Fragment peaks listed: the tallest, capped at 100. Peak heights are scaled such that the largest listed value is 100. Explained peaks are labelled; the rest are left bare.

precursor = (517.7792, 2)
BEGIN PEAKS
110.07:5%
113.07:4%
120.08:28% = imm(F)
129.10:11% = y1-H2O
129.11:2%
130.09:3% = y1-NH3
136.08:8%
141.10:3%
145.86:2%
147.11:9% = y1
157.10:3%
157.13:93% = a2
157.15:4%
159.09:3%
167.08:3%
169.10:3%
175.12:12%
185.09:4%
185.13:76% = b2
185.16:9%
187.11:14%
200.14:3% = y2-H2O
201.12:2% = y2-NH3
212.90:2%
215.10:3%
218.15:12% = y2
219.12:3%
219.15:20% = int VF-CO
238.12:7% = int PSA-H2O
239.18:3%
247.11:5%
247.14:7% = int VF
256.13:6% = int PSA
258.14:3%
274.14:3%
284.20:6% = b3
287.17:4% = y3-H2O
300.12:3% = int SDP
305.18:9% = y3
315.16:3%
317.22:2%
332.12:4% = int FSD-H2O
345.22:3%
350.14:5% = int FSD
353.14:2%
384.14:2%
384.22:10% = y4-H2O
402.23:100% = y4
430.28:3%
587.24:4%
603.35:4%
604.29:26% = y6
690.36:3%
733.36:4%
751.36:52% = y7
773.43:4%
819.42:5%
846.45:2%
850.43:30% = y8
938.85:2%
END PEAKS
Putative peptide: ALVFSDPSAK (prob. 99%)
Mods: none
Chemical formula: C47H75N11O15
Theoretical neutral mass: 1033.5444 Da
Share of listed intensity explained: 79%
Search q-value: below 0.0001
Source protein: Dephospho-CoA kinase (coaE, Q1LIP3)
Position in protein: 71-80
Observed mass: 1033.544 Da
Residues whose order the peaks leave open: A1-L2, S5-D6

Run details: The sample was taken from Cupriavidus metallidurans CH34. Experimental condition: medium: Tris-buffered mineral salt medium with sodium gluconate. The enzyme used for digestion was trypsin. Tandem mass spectra were obtained on Orbitrap Exploris 480 by means of HCD fragmentation.